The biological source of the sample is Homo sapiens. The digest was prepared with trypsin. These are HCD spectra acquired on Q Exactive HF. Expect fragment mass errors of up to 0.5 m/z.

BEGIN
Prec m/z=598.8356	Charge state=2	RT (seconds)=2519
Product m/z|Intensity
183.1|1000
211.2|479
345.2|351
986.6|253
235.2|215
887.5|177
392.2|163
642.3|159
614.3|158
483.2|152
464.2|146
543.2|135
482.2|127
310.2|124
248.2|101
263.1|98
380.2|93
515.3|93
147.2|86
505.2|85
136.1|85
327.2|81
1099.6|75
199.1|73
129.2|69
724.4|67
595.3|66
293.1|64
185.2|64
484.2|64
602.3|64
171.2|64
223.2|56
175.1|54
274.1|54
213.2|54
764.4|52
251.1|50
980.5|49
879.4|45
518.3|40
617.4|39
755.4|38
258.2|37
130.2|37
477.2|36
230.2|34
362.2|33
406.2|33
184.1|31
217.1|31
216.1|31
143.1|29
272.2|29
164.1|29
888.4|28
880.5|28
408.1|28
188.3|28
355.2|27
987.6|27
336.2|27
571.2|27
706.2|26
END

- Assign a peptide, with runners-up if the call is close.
  * PIVYEIHPTK | 99%

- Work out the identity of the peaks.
  136.1: imm(Y); 147.2: y1; 183.1: a2; 211.2: b2; 230.2: y2-18; 248.2: y2; 310.2: b3; 327.2: y3-18; 345.2: y3; 464.2: y4-18; 482.2: y4; 595.3: y5; 602.3: b5; 724.4: y6; 887.5: y7; 888.4: y7 13C; 986.6: y8; 987.6: y8 13C; 1099.6: y9

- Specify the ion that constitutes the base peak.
  m/z 183.1 is due to a2, that is, the first 2 residues (PI), charge 1+, minus CO.

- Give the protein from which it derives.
  Hepatocyte growth factor receptor (MET, P08581), residues 742 to 751.

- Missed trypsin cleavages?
  Zero missed sites.

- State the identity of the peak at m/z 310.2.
  What appears at m/z 310.2 is b3, namely the first 3 residues (PIV), charge 1+.